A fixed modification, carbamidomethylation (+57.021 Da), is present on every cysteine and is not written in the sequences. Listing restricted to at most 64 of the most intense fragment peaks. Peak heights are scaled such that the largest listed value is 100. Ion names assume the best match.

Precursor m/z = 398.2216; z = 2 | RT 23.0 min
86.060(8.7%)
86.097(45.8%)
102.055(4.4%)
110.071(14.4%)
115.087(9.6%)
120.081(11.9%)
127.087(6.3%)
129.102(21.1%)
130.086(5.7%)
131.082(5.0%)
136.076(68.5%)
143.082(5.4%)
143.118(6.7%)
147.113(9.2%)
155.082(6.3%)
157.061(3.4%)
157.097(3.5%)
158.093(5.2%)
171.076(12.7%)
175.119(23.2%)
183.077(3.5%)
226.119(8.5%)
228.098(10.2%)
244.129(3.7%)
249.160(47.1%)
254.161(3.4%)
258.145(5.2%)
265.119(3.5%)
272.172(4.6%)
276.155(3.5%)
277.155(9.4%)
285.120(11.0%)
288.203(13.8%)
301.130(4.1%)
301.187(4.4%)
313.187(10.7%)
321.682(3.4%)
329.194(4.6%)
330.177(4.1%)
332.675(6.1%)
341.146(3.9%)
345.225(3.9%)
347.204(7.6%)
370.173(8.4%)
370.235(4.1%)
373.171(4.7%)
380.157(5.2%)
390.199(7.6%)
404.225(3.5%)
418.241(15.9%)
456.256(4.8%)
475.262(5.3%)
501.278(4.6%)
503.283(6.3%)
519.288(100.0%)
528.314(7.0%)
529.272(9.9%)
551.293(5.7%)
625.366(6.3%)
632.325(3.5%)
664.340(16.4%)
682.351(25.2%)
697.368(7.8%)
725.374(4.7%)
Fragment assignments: [(175.119, "y1"), (347.204, "y3"), (418.241, "y4"), (519.288, "y5"), (682.351, "y6"), (277.155, "b2"), (158.093, "y1-17"), (329.194, "y3-18"), (330.177, "y3-17"), (501.278, "y5-18"), (664.340, "y6-18"), (332.675, "y6-18^2+"), (249.160, "a2"), (226.119, "ATA-18 internal"), (244.129, "ATA internal"), (265.119, "YT internal"), (86.097, "L/I immonium"), (136.076, "Y immonium")]
Top candidate: LYTATAR - 0.99
Formula: C35H58N10O11
Explained intensity: 56%
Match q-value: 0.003
Protein match: Fibroblast growth factor 23 (FGF23, Q9GZV9)
Position in protein: 42-48
Termini: one end was not made by the enzyme

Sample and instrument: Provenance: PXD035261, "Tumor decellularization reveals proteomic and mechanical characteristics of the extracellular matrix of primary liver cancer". The analysed material came from Homo sapiens. The peptides come from proteins digested with trypsin. MS instrument: Orbitrap Fusion Lumos | fragmentation: HCD.